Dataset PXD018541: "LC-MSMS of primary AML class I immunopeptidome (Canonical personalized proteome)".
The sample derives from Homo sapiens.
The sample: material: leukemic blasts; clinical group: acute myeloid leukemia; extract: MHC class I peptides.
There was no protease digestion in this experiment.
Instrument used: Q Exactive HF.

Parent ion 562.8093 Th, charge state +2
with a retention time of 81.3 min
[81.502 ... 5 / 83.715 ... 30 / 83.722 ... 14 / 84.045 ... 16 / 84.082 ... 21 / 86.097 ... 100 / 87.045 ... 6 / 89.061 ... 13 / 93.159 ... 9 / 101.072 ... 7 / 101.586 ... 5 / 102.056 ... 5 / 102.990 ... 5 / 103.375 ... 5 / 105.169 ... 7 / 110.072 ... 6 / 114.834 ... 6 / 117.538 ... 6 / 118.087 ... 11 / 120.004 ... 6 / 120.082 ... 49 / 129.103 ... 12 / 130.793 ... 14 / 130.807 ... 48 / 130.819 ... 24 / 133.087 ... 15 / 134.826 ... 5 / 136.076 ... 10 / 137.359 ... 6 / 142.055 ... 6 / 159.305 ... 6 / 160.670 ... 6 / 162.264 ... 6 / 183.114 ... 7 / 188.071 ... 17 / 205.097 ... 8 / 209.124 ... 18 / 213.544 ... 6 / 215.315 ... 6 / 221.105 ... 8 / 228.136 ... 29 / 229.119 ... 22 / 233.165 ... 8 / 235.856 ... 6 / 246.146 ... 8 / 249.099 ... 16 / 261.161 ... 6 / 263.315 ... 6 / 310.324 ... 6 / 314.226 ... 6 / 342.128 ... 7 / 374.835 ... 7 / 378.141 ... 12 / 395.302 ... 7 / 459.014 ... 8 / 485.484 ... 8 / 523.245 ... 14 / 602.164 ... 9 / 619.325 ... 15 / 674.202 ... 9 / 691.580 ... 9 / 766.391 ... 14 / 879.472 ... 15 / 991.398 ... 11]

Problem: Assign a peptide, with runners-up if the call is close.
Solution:
  [Gln->pyro-Glu]-QHEKLFIQV, 99%

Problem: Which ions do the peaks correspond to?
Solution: 118.087 = y1 | 246.146 = y2 | 249.099 = b2 | 378.141 = b3 | 619.325 = b5 | 766.391 = b6 | 879.472 = b7 | 228.136 = y2-H2O | 229.119 = y2-NH3 | 84.045 = a1 | 221.105 = a2 | 84.082 = imm K-NH3 | 86.097 = imm L/I | 101.072 = imm Q | 102.056 = imm E | 110.072 = imm H | 120.082 = imm F

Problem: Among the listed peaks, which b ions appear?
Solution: b2, b3, b5, b6 and b7.

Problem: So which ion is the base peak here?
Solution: mz=86.097; ion=imm L/I; description=the immonium ion of leucine or isoleucine